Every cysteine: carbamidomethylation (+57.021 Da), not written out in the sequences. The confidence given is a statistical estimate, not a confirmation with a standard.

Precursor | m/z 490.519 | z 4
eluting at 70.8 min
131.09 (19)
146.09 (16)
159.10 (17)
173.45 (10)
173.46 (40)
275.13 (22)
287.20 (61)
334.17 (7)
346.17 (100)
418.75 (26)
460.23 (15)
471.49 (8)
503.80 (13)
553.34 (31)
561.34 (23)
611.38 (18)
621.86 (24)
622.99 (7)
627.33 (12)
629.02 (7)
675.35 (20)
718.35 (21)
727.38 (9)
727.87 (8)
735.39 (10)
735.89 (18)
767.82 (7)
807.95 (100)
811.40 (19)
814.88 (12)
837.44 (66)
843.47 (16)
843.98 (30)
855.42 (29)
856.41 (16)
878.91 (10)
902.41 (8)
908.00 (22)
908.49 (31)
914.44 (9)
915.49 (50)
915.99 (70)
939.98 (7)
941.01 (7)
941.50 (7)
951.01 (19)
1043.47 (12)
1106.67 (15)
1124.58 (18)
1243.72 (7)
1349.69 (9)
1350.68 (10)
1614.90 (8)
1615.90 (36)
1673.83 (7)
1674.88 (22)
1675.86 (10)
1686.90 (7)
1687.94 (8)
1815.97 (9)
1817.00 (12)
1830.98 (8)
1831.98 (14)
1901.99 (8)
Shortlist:
  QEAFPQHVLGQPQPVRK (prob. 99%)
Chemical formula: C88H139N27O24
Share of listed intensity explained: 67%
Bonds covered: 10 of 16
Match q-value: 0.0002
From protein: Myocardin-related transcription factor B (Mrtfb, P59759)
Location: 767-783
Taxon: Mus musculus
Neutral mass: 1958.047 Da
Annotation: 131.09: z1 | 146.09: c1 | 275.13: c2 | 287.20: z2 | 346.17: c3 | 418.75: z7(2+) | 503.80: z9(2+) | 553.34: z10(2+) | 611.38: z5 | 621.86: z11(2+) | 675.35: c12(2+) | 718.35: c6 | 807.95: z14(2+) | 837.44: c15(2+) | 843.47: z15(2+) | 843.98: z15(2+) M+1 | 855.42: c7 | 908.00: z16(2+) | 908.49: z16(2+) M+1 | 915.49: c16(2+) | 915.99: c16(2+) M+1 | 1106.67: z10+H | 1124.58: c10 | 1243.72: z11+H | 1349.69: c12 | 1614.90: z14 | 1615.90: z14+H

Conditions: Sample from Mus musculus. Cross-linking mass spectrometry with the MS-cleavable cross-linker DSSO was used to map protein-protein interactions and complex architecture in synaptosome and microsome fractions from mouse hippocampus and cerebellum. Each preparation was fractionated by strong cation exchange and the later, higher-charged fractions were analysed by LC-MS. The peptides result from digestion with trypsin. Peptides were fragmented with ETD and the spectra were recorded on LTQ Orbitrap Elite.